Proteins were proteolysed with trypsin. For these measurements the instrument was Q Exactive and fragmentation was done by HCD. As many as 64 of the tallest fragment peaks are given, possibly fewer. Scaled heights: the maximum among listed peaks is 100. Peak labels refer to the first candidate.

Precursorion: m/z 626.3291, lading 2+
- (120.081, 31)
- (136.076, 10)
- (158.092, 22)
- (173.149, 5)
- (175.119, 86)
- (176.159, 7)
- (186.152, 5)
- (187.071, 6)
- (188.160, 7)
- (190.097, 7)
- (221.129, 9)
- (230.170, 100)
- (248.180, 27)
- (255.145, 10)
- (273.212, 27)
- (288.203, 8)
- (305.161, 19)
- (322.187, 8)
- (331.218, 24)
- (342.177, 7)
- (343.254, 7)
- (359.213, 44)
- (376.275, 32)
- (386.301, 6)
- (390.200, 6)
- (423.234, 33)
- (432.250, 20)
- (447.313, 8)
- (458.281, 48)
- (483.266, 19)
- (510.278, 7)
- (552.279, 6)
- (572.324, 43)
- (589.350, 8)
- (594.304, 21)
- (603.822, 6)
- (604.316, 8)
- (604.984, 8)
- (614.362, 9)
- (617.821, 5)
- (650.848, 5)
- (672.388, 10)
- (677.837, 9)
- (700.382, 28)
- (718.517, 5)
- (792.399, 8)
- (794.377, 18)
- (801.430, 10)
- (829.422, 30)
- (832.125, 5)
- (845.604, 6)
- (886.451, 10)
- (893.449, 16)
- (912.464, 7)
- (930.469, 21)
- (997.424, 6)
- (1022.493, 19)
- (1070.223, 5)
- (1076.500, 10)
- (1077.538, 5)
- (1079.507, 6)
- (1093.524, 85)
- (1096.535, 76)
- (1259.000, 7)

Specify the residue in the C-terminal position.
R, arginine.

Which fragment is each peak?
y1 +R 175.119; y2 +F 322.187; y3 +T 423.234; y4 +E 552.279; y6 +NQ 794.377; y7 +V 893.449; b1 +[TMT6plex]-E 359.213; b2 +V 458.281; b3 +N 572.324; b4 +Q 700.382; b5 +E 829.422; b6 +T 930.469; b7 +F 1077.538; y1-NH3 158.092; y2-NH3 305.161; b6-H2O 912.464; a1 331.218; a4 672.388; a5 801.430; precursor-NH3^2 617.821; int. VNQ 342.177; imm. F 120.081; intact tag 230.170

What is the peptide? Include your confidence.
1. [TMT6plex]-EVNQETFR, secure